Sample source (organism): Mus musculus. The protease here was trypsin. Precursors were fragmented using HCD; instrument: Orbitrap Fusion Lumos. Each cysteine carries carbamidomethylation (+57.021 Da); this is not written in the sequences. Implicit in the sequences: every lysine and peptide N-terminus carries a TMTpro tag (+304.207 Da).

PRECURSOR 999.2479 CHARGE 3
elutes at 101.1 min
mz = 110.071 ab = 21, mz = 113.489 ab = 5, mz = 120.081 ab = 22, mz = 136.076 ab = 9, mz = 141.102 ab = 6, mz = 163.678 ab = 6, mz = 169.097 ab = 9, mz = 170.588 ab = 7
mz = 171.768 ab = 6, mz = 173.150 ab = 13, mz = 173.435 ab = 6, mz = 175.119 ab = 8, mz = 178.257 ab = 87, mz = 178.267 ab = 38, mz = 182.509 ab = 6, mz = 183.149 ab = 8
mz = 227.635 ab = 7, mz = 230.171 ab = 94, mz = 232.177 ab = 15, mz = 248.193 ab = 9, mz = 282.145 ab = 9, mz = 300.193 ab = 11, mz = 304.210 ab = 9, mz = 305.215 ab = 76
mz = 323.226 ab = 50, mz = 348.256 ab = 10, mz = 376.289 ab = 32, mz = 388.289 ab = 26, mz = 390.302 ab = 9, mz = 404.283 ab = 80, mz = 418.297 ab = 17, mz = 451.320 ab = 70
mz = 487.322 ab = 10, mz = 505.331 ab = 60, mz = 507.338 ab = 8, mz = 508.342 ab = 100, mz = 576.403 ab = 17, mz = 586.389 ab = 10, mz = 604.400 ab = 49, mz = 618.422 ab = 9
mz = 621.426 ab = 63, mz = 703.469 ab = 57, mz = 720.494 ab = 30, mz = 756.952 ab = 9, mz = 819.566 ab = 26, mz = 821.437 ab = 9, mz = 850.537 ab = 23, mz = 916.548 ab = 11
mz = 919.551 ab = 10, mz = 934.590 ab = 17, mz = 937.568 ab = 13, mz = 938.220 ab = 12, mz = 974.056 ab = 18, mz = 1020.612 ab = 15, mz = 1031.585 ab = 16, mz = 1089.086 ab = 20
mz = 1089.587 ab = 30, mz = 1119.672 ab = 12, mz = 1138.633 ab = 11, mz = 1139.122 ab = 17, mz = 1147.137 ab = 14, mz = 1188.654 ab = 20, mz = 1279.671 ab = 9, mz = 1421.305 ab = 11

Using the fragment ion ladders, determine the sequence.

Precursor: m/z 999.2479; charge: 3+; neutral mass: 2994.722 Da.

y-ion series, C-terminus onward, starting at 19.018 (water plus a proton):
y1 451.320: +432.302 = K(+304.21)
y2 508.342: +57.022 = G
y3 621.426: +113.084 = L/I
y4 720.494: +99.068 = V
y5 819.566: +99.072 = V
y6 934.590: +115.024 = D
y? 1279.671: +345.081 = an unread stretch
Subtract the last y ion from the whole peptide (MH+): 1716.06 = an unread stretch

b ladder, starting at 1.007 for a proton, read from the N-terminus:
b1 404.283: +403.276 = V with the terminal +304.21
b2 505.331: +101.048 = T
b3 604.400: +99.069 = V
b4 703.469: +99.069 = V
b5 850.537: +147.068 = F
b6 937.568: +87.031 = S

Between the cleavages of b 937.568 and y 1279.671, by the precursor mass: 779.50 = an unread stretch

What the steps support is VTVVFS[779.50][345.081]DVVLGK; they leave the rest open. I and L are not distinguished.

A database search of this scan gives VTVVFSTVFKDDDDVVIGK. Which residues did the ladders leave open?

779.50 = TVFK[TMTpro] (calculated 779.487)
345.081 = DDD (calculated 345.081)
The peptide's calculated mass is 2994.710 Da.

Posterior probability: 0.99
Marked peaks:
ion	m/z
y1	451.32
y2	508.34
y3	621.43
y4	720.49
y5	819.57
y6	934.59
y9	1279.67
y15²⁺	1147.14
b1	404.28
b2	505.33
b3	604.40
b4	703.47
b5	850.54
b6	937.57
b11²⁺	916.55
b12²⁺	974.06
b14²⁺	1089.09
b2-H2O	487.32
b3-H2O	586.39
b6-H2O	919.55
b7-H2O	1020.61
b8-H2O	1119.67
a1	376.29
a3	576.40
internal-TVV	300.19
Imm-F	120.08
cleaved tag	305.22
b14²⁺ iso1	1089.59